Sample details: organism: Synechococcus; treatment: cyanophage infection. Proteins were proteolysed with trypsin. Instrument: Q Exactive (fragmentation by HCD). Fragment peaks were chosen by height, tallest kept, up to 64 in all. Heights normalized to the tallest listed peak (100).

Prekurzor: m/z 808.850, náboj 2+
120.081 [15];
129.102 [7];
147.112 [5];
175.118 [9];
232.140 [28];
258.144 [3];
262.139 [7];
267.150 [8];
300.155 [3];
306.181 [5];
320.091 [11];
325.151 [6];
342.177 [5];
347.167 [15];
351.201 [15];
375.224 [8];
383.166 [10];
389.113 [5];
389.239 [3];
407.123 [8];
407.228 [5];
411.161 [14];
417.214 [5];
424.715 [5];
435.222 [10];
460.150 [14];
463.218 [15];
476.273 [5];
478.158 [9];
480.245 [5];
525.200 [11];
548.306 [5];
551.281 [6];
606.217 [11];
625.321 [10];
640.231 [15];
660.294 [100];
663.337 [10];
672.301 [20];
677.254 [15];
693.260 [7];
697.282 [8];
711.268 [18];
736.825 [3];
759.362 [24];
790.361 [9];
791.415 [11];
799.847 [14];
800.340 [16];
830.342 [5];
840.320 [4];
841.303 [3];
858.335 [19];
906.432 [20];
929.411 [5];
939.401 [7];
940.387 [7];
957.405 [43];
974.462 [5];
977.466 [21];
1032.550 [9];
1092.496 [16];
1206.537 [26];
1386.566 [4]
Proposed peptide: GSEHNDAFVPTDDGR
Match probability: 0.99
Molecular formula: C66H97N21O27
Matched intensity: 64%
Bond coverage: 11 of 14
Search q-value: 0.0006
Precursor neutral mass: 1615.685 Da
Labelled peaks:
120.081 [15] "Imm-F";
129.102 [7] "none";
147.112 [5] "none";
175.118 [9] "y1";
232.140 [28] "y2";
258.144 [3] "none";
262.139 [7] "none";
267.150 [8] "none";
300.155 [3] "none";
306.181 [5] "none";
320.091 [11] "none";
325.151 [6] "none";
342.177 [5] "none";
347.167 [15] "y3";
351.201 [15] "none";
375.224 [8] "none";
383.166 [10] "a4";
389.113 [5] "none";
389.239 [3] "none";
407.123 [8] "none";
407.228 [5] "none";
411.161 [14] "b4";
417.214 [5] "none";
424.715 [5] "none";
435.222 [10] "none";
460.150 [14] "none";
463.218 [15] "none";
476.273 [5] "none";
478.158 [9] "none";
480.245 [5] "none";
525.200 [11] "b5";
548.306 [5] "none";
551.281 [6] "none";
606.217 [11] "none";
625.321 [10] "none";
640.231 [15] "b6";
660.294 [100] "y6";
663.337 [10] "none";
672.301 [20] "y12 2+";
677.254 [15] "none";
693.260 [7] "b7-H2O";
697.282 [8] "none";
711.268 [18] "b7";
736.825 [3] "y13 2+";
759.362 [24] "y7";
790.361 [9] "none";
791.415 [11] "none";
799.847 [14] "precursor-H2O 2+";
800.340 [16] "precursor-NH3 2+";
830.342 [5] "a8";
840.320 [4] "b8-H2O";
841.303 [3] "b8-NH3";
858.335 [19] "b8";
906.432 [20] "y8";
929.411 [5] "a9";
939.401 [7] "b9-H2O";
940.387 [7] "b9-NH3";
957.405 [43] "b9";
974.462 [5] "none";
977.466 [21] "y9";
1032.550 [9] "none";
1092.496 [16] "y10";
1206.537 [26] "y11";
1386.566 [4] "none"